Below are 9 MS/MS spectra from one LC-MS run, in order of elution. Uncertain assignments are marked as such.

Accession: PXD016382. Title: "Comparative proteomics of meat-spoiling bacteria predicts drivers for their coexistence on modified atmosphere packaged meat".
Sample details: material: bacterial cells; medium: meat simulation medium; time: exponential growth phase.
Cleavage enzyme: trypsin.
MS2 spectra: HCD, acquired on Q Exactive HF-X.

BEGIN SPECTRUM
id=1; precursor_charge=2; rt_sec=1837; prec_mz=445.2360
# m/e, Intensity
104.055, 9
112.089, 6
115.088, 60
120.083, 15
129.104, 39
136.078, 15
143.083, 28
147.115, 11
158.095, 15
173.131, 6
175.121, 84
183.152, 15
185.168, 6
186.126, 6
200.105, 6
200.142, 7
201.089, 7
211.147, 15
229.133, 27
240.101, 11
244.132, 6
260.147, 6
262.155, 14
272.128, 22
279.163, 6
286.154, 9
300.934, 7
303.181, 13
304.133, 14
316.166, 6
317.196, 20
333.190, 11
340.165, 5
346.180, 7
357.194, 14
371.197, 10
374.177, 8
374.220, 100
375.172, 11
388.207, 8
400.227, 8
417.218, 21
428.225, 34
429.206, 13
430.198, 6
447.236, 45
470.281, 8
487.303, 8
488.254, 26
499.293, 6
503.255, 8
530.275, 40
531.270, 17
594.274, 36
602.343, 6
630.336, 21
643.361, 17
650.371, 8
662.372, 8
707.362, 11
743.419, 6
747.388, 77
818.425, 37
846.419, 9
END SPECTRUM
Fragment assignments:
- y1 +R, 175.121
- y2 +Q, 303.181
- y3 +A, 374.220
- y4 +L, 487.303
- y5 +Y, 650.371
- y6 +N(-17.03), 747.388
- y7 +A, 818.425
- b2 +AA, 143.083
- b3 +N(-17.03), 240.101
- y1-17, 158.095
- y2-17, 286.154
- y3-17, 357.194
- y4-17, 470.281
- a2, 115.088
- int AQ, 200.105
- int N(-17.03)YL, 374.177
- immonium R-17, 112.089
- immonium Y, 136.078
Leading candidate: AAN(-17.03)YLAQR
Conf.: 75%
Observed mass: 888.457 Da

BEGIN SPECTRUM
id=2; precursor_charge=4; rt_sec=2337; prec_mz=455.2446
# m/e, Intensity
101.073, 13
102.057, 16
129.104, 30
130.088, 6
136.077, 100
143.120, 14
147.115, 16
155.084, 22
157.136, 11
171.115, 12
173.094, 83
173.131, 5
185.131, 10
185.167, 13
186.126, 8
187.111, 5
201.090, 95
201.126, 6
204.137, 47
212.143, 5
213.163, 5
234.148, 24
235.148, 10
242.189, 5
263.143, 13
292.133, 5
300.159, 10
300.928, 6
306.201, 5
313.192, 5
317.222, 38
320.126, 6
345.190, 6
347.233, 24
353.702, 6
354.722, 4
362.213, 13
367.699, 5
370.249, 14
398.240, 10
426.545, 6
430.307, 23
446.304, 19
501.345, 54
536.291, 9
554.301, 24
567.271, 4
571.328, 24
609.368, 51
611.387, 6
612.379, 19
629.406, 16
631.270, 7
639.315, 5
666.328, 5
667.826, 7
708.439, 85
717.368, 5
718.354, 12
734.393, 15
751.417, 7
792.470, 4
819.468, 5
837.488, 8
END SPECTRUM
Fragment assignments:
- y5, 631.270
- y11(2+), 639.315
- y11(3+), 426.545
- y12(2+) +G, 667.826
- y13(2+) +T, 718.354
- b2 +VA, 171.115
- y5-64, 567.271
- a2, 143.120
- immonium E, 102.057
Leading candidate: VAIVTGPVEHAIN(+0.98)GM(+15.99)HR
Conf.: 25%
Observed mass: 1816.949 Da

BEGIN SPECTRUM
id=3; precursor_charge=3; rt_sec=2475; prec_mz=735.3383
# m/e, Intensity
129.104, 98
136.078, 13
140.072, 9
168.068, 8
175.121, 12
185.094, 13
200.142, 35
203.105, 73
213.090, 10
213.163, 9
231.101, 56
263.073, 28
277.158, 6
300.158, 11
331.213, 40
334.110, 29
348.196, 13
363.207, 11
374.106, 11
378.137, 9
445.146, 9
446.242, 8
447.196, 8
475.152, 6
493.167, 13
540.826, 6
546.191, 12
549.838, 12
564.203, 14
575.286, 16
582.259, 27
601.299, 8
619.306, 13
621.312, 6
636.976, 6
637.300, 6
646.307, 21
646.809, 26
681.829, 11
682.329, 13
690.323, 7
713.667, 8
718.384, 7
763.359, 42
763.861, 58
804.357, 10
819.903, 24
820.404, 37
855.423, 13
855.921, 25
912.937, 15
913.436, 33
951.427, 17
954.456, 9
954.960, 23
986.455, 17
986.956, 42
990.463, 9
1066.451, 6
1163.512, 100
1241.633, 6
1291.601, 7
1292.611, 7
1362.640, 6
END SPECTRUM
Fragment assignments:
- y1 +R, 175.121
- y3 +GV, 331.213
- y4 +D, 446.242
- y5 +E, 575.286
- y7 +ND, 804.357
- y8 +F, 951.427
- y9 +D, 1066.451
- y10 +P, 1163.512
- y10(2+), 582.259
- y11 +K, 1291.601
- y11(2+), 646.307
- y12 +A, 1362.640
- y12(2+), 681.829
- y13(2+) +Y, 763.359
- y14(2+) +I, 819.903
- y15(2+) +A, 855.423
- y16(2+) +D, 912.937
- y17(2+) +M(+15.99), 986.455
- b2 +TE, 231.101
- b3 +M(+15.99), 378.137
- b4 +D, 493.167
- b5 +A, 564.203
- y11-18(2+), 637.300
- y17-64(2+), 954.456
- b2-18, 213.090
- b4-18, 475.152
- b5-18, 546.191
- a2, 203.105
- int AK, 200.142
- int M(+15.99)D, 263.073
- int IY, 277.158
- int DAI, 300.158
- int M(+15.99)DA, 334.110
- int AIY, 348.196
- int YAK, 363.207
- int M(+15.99)DAI, 447.196
- immonium Y, 136.078
- y11(2+)+i, 646.809
- y12(2+)+i, 682.329
- y13(2+)+i, 763.861
- y14(2+)+i, 820.404
- y15(2+)+i, 855.921
- y16(2+)+i, 913.436
- y17-64(2+)+i, 954.960
- y17(2+)+i, 986.956
- y11+i, 1292.611
Leading candidate: TEM(+15.99)DAIYAKPDFNDEDGVR picked at isotope +2
Conf.: 99%
Observed mass: 2202.993 Da (M+2 peak)

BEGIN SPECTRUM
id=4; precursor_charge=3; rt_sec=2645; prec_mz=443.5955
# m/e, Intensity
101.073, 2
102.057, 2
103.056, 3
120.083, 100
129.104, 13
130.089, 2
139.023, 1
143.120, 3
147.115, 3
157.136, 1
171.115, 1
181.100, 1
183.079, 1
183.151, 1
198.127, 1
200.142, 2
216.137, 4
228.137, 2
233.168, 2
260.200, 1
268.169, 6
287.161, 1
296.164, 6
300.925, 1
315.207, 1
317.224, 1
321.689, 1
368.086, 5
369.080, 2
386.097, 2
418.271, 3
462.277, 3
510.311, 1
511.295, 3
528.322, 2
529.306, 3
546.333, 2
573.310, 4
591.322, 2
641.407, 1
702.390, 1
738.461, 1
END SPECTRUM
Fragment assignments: no assignments
Leading candidate: none found
Observed mass: 1327.765 Da

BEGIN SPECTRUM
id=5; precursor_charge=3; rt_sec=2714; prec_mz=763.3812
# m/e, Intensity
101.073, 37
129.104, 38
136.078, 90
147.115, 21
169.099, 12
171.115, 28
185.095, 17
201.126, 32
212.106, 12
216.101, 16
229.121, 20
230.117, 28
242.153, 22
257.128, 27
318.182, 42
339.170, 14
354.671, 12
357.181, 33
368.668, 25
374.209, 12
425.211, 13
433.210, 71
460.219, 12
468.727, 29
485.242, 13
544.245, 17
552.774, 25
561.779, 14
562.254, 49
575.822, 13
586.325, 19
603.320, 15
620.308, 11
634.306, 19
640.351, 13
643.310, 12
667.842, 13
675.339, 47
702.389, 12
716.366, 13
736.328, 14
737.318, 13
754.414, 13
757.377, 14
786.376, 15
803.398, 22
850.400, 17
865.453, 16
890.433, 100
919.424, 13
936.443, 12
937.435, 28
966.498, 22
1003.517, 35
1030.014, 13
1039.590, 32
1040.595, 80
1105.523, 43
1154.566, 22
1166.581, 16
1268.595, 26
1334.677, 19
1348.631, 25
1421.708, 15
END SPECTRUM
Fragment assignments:
- y1 +K, 147.115
- y3 +GN, 318.182
- y4 +N(+0.98), 433.210
- y5 +E, 562.254
- y6 +I, 675.339
- y7 +Q, 803.398
- y8 +S, 890.433
- y9 +L, 1003.517
- y10 +Y, 1166.581
- y12 +PA, 1334.677
- y12(2+), 667.842
- y13 +S, 1421.708
- y19(2+), 1030.014
- b2 +QT, 230.117
- b11(2+), 561.779
- b12(2+) +Y, 643.310
- y1-18, 129.104
- y5-18, 544.245
- y7-17, 786.376
- b2-18, 212.106
- b7-18, 736.328
- b7-17, 737.318
- b7-18(2+), 368.668
- b8-17, 850.400
- b8-18(2+), 425.211
- b9-18, 936.443
- b9-17, 937.435
- b9-18(2+), 468.727
- b11-17, 1105.523
- b11-18(2+), 552.774
- b12-17, 1268.595
- b12-18(2+), 634.306
- a1, 101.073
- prec-18(3+), 757.377
- int PA, 169.099
- int SP, 185.095
- int IS, 201.126
- int SQ, 216.101
- int QI, 242.153
- immonium Y, 136.078
Leading candidate: QTAMQGHISPAYLSQIEN(+0.98)GNK
Conf.: 98%
Source protein: Helix-turn-helix transcriptional regulator (C122C_1467, A0A9Q3SU29)
Protein positions: 24-44
Observed mass: 2287.122 Da

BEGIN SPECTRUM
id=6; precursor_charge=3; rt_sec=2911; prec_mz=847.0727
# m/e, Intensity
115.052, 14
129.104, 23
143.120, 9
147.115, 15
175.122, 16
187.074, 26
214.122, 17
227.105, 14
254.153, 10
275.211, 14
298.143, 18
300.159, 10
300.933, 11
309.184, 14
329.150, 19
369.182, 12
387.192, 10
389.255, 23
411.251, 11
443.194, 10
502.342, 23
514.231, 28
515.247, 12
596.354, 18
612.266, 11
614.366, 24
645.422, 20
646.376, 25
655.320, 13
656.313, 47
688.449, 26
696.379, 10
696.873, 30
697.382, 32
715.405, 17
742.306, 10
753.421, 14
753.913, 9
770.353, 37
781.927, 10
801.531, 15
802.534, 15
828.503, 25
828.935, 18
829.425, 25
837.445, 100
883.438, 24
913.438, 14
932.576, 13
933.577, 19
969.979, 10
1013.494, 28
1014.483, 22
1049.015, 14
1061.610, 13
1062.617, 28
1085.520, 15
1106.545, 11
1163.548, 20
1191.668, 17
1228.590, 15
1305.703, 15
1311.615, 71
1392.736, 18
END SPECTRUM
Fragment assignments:
- y1 +R, 175.122
- y3 +VH, 411.251
- y5 +ED, 655.320
- y6 +D, 770.353
- y7 +I, 883.438
- y8 +M, 1014.483
- y9 +A, 1085.520
- y11 +PE, 1311.615
- y11(2+), 656.313
- y16(2+), 913.438
- y17(2+) +I, 969.979
- y18(2+) +S, 1013.494
- y19(2+) +A, 1049.015
- y21(2+) +DN, 1163.548
- b1 +(+43.01)-A, 115.052
- b2 +V, 214.122
- b3 +D, 329.150
- b4 +N, 443.194
- b5 +A, 514.231
- b12, 1228.590
- int PEA, 298.143
- int ASID, 387.192
Leading candidate: (+43.01)-AVDNASIDGDKVPEAMIDEDVHR
Conf.: 85%
Observed mass: 2538.196 Da

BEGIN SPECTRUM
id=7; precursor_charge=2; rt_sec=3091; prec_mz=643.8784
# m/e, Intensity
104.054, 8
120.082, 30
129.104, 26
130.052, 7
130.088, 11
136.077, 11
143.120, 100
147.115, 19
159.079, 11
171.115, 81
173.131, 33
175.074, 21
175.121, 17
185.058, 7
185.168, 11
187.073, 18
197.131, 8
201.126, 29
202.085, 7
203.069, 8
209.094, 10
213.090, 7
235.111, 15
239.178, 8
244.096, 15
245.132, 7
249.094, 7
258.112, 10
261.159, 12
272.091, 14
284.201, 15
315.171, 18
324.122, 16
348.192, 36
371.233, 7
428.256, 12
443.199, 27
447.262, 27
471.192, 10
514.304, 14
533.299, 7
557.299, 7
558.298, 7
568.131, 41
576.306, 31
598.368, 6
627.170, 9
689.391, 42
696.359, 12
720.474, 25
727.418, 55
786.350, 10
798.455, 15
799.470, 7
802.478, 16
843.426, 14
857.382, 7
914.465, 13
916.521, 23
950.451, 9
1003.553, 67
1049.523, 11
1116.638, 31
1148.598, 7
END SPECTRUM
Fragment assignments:
- y1 +K, 147.115
- y2 +N, 261.159
- y3 +S, 348.192
- y4 +V, 447.262
- y5 +E, 576.306
- y6 +L, 689.391
- y7 +L, 802.478
- y8 +N, 916.521
- y9 +S, 1003.553
- y10 +I, 1116.638
- b2 +AV, 171.115
- b3 +I, 284.201
- b4 +S, 371.233
- b6 +NL, 598.368
- y1-18, 129.104
- y1-17, 130.088
- y5-18, 558.298
- a2, 143.120
- int IS-28, 173.131
- int IS, 201.126
- int SN, 202.085
- int ISN, 315.171
- int ISNL, 428.256
Leading candidate: AVISNLLEVSNK
Conf.: 99%
Source protein: Endolytic transglycosylase MltG (KII88_02315, A0AB35FY68)
Protein positions: 232-243
Observed mass: 1285.742 Da

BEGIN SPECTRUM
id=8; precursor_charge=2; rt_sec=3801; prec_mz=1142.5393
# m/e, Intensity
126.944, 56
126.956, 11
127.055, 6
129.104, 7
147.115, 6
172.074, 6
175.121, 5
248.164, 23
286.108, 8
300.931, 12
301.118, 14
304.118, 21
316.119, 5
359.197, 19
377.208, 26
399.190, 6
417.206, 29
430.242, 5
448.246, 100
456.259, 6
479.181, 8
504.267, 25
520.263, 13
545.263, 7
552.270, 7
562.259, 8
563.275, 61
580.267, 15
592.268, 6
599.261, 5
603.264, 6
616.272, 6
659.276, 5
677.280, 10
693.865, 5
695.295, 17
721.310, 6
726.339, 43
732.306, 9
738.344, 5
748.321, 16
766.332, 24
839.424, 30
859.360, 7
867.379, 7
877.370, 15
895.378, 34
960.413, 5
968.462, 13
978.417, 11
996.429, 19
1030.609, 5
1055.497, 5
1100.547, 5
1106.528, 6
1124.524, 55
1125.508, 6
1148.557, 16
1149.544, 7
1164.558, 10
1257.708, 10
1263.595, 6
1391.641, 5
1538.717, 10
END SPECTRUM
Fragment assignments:
- y1 +R, 175.121
- y4 +PTM, 504.267
- y10, 1148.557
- y11 +D, 1263.595
- y12 +Q, 1391.641
- y13 +F, 1538.717
- b2 +GN, 172.074
- b3 +E, 301.118
Leading candidate: GNEIAM(+15.99)IFQDPMTSLDPTMR picked at isotope +1
Conf.: 85%
Observed mass: 2283.064 Da (M+1 peak)

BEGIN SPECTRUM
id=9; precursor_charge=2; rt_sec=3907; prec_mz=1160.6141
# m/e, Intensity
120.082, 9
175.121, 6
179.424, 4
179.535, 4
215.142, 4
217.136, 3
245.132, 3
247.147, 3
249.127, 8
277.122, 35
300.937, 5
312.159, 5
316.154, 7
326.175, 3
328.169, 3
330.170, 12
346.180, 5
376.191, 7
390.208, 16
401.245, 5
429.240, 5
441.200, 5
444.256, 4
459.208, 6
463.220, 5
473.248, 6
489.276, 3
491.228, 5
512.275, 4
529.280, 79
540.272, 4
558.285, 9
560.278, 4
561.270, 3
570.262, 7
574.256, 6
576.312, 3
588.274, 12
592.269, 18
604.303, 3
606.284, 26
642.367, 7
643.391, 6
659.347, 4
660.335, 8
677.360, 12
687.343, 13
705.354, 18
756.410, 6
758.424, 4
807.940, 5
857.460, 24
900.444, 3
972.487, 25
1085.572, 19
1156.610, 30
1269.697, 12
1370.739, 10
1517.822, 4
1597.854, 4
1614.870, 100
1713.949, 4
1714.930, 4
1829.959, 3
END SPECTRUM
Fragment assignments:
- y1 +R, 175.121
- y4 +PQE, 529.280
- y5 +I, 642.367
- y6 +N, 756.410
- y7 +T, 857.460
- y8 +D, 972.487
- y9 +I, 1085.572
- y10 +A, 1156.610
- y11 +L, 1269.697
- y12 +T, 1370.739
- y13 +F, 1517.822
- y14 +P, 1614.870
- y14(2+), 807.940
- y15 +V, 1713.949
- b2 +FE, 277.122
- b3 +L, 390.208
- b5 +TD, 606.284
- b6 +V, 705.354
- y12-17(2+), 677.360
- y14-17, 1597.854
- b4-18, 473.248
- b5-18, 588.274
- b6-18, 687.343
- a2, 249.127
- int LT, 215.142
- int PF-28, 217.136
- int PF, 245.132
- int DVP, 312.159
- int TDV, 316.154
- int PFT-18, 328.169
- int LTD, 330.170
- int PFT, 346.180
- int LTDV, 429.240
- int PFTLAI, 643.391
- immonium F, 120.082
Leading candidate: FELTDVPFTLAIDTNIPQER picked at isotope +1
Conf.: 99%
Source protein: Mevalonate kinase (mvk, A0A9Q3SWJ4)
Protein positions: 82-101
Observed mass: 2319.214 Da (M+1 peak)